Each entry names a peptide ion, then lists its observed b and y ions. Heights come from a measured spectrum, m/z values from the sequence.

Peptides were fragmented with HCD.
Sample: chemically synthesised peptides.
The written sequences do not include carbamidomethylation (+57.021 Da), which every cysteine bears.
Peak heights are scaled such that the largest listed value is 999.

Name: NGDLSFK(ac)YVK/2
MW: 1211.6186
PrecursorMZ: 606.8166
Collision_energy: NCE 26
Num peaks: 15
147.113 180 y1
172.072 370 b2
246.181 80 y2
287.099 500 b3
400.183 90 b4
409.245 140 y3
463.771 40 y7²⁺
487.215 30 b5
579.350 160 y4
726.419 370 y5
804.389 20 b7
813.451 999 y6
926.535 480 y7
1041.562 250 y8
1098.583 130 y9

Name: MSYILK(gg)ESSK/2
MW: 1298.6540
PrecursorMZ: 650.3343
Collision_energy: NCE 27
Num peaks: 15
147.113 90 y1
219.080 220 b2
234.145 70 y2
321.177 110 y3
382.143 270 b3
450.219 200 y4
495.227 150 b4
541.298 180 y8²⁺
584.814 80 y9²⁺
692.357 599 y5
805.441 999 y6
850.449 70 b6
918.525 529 y7
1081.589 410 y8
1168.621 290 y9

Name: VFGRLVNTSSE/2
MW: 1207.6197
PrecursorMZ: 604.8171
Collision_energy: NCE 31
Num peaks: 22
148.060 669 y1
235.092 999 y2
247.144 130 b2
304.166 10 b3
322.124 140 y3
336.713 10 b6²⁺
393.735 50 b7²⁺
423.172 60 y4
444.259 80 b8²⁺
460.267 90 b4
481.749 10 y9²⁺
487.775 30 b9²⁺
537.215 40 y5
573.351 100 b5
672.419 400 b6
786.462 310 b7
887.510 260 b8
905.469 10 y8
962.490 340 y9
974.542 460 b9
1061.574 140 b10
1109.559 100 y10

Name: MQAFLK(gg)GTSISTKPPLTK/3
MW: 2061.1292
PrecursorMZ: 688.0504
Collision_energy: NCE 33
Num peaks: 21
147.113 210 y1
248.160 90 y2
260.106 430 b2
331.143 280 b3
436.266 50 y8²⁺
458.297 100 y4
478.212 50 b4
555.350 999 y5
591.296 40 b5
615.359 90 y12²⁺
683.445 90 y6
736.428 210 y13²⁺
784.493 80 y7
792.970 120 y14²⁺
866.504 100 y15²⁺
871.525 360 y8
902.022 120 y16²⁺
984.609 90 y9
1071.641 120 y10
1172.688 60 y11
1229.710 200 y12

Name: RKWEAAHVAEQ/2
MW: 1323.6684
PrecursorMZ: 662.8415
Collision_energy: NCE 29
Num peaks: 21
147.076 270 y1
276.119 70 y2
285.203 20 b2
347.156 90 y3
440.233 699 b7²⁺
446.225 70 y4
471.283 20 b3
489.767 799 b8²⁺
525.286 689 b9²⁺
583.283 90 y5
589.807 999 b10²⁺
600.325 60 b4
654.321 320 y6
671.362 60 b5
725.358 20 y7
742.399 140 b6
854.400 10 y8
879.458 220 b7
978.527 190 b8
1049.564 110 b9
1178.607 50 b10